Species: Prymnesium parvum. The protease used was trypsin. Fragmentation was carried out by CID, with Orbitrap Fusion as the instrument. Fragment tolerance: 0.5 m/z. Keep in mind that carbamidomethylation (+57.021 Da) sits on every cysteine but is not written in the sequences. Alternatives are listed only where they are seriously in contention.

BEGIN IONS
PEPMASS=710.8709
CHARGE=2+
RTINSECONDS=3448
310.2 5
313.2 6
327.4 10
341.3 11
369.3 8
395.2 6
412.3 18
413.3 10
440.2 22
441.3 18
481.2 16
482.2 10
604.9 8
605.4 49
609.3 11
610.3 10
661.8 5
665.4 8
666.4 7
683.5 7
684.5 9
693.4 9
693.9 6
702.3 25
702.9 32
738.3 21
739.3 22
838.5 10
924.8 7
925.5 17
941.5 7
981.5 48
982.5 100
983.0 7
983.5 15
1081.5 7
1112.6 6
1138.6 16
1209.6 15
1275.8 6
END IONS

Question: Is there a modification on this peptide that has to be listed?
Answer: No.

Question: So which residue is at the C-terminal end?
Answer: K, that is, lysine.

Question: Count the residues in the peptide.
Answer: Peptide length = 14 residues.

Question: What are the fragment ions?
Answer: y9 981.5 | b5 440.2 | y6 738.3 | a5 412.3 | y4 481.2 | b4 341.3 | y5 609.3 | b8-H2O 665.4 | y12^2+ 604.9 | b8 683.5 | a4 313.2 | y2 310.2 | y13^2+ 661.8

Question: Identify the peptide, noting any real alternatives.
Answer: VLAGVGSVEQGNYK, 99%

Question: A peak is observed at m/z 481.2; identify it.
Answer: m/z 481.2 corresponds to y4, i.e. the last 4 residues (GNYK), charge 1+.

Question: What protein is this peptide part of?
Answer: Ubiquitin-like domain-containing protein (AB1Y20_019679, A0AB34JWK9), residues 12 to 25 (other genes whose proteins hold it: 2).